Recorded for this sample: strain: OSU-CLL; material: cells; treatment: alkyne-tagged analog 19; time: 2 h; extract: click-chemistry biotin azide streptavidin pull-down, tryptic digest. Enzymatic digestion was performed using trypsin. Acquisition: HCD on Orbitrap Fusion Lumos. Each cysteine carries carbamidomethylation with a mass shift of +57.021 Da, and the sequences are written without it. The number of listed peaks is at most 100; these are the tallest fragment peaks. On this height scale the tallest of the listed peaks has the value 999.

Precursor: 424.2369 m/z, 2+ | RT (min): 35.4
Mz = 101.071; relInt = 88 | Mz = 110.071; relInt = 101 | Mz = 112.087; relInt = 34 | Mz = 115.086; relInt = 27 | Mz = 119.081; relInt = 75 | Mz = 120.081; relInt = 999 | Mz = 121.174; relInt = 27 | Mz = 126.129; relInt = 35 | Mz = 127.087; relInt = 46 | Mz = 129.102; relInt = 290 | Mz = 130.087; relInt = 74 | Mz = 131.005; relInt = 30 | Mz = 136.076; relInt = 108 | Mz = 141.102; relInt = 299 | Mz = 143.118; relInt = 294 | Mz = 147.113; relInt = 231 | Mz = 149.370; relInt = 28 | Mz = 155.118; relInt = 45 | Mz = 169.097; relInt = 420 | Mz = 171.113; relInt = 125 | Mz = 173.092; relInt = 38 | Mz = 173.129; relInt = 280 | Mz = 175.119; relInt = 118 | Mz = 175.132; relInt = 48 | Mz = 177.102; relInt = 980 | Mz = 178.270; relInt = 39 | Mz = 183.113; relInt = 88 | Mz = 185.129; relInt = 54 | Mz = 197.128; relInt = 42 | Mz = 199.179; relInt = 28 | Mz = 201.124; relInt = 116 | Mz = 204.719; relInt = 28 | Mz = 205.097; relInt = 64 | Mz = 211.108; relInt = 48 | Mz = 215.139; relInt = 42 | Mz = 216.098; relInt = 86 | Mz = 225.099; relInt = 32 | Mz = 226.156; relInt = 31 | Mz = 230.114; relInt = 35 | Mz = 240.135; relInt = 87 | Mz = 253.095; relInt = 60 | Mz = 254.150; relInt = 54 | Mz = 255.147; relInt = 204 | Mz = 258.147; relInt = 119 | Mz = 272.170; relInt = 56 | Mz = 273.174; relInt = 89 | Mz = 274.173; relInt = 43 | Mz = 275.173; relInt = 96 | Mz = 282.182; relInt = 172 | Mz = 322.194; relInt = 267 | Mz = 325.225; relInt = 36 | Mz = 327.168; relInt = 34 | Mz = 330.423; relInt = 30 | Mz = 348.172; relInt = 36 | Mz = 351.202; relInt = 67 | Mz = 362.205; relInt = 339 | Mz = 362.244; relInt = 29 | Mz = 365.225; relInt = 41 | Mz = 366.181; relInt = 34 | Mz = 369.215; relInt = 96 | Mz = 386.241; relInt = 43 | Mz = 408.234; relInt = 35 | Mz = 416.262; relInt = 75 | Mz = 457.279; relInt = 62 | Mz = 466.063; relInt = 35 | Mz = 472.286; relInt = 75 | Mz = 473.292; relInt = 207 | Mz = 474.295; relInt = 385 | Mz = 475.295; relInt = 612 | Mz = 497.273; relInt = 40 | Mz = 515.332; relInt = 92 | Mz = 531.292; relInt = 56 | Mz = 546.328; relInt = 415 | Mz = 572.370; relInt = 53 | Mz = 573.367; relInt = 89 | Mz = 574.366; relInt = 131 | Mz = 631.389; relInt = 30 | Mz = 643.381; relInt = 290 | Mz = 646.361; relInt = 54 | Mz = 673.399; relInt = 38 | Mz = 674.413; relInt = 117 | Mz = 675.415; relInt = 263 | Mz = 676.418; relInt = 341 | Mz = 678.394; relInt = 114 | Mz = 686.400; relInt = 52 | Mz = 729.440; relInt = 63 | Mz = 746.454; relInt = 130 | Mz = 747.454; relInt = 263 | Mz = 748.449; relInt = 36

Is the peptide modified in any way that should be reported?
Negative.

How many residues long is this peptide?
Residues: 8.

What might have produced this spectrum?
GFPALSQK [near certain]

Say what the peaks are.
101.07 imm(Q), 120.08 imm(F), 129.10 y1-18, 130.09 y1-17, 147.11 y1, 177.10 a2, 205.10 b2, 258.15 y2-17, 275.17 y2, 282.18 internal PAL, 322.19 y6^2, 362.21 y3, 369.22 internal PALS, 457.28 y4-18, 475.30 y4, 497.27 internal PALSQ, 546.33 y5, 643.38 y6

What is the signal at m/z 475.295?
The ion y4 gives the peak at m/z 475.295; it corresponds to the last 4 residues (LSQK), charge 1+.